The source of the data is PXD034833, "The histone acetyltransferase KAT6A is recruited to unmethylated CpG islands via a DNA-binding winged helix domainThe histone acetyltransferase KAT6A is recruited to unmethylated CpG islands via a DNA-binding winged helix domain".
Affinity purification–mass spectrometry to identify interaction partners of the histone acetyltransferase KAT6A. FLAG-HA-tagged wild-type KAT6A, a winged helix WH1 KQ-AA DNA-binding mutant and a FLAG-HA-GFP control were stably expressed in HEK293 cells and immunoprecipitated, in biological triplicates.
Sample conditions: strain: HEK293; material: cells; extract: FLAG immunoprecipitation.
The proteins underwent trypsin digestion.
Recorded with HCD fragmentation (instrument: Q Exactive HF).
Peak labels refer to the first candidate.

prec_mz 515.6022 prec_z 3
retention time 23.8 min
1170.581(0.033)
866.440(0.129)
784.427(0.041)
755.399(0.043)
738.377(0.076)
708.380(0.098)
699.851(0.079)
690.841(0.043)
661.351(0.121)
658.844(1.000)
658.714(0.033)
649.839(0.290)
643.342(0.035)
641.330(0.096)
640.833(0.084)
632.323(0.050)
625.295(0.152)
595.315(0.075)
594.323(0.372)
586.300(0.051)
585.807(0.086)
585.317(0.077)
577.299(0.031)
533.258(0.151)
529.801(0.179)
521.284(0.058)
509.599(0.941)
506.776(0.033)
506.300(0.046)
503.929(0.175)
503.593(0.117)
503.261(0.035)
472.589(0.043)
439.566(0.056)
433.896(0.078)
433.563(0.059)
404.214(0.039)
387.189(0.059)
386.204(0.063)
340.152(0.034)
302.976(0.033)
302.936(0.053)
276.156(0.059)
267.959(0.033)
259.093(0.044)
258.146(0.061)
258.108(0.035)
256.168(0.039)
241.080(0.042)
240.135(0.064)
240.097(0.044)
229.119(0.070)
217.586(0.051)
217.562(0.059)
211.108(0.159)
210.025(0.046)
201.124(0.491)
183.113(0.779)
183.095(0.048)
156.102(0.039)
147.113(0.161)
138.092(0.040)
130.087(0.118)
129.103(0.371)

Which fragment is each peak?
{"147.113": "y1", "276.156": "y2", "404.214": "y3", "533.258": "y4", "661.351": "y5", "529.801": "y8^2", "594.323": "y9^2", "658.844": "y10^2", "439.566": "y10^3", "708.380": "y11^2", "472.589": "y11^3", "229.119": "b2", "506.776": "b8^2", "699.851": "b11^2", "129.103": "y1-H2O", "130.087": "y1-NH3", "258.146": "y2-H2O", "386.204": "y3-H2O", "387.189": "y3-NH3", "643.342": "y5-H2O", "521.284": "y8-NH3^2", "585.317": "y9-H2O^2", "585.807": "y9-NH3^2", "649.839": "y10-H2O^2", "211.108": "b2-H2O", "340.152": "b3-H2O", "625.295": "b5-H2O", "738.377": "b6-H2O", "866.440": "b7-H2O", "690.841": "b11-H2O^2", "201.124": "a2", "509.599": "precursor-H2O^3", "240.097": "internal EQ-H2O", "241.080": "internal EE-H2O", "258.108": "internal EQ", "259.093": "internal EE"}

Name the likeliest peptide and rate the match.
{"EVEERLQKEQEK": "99%"}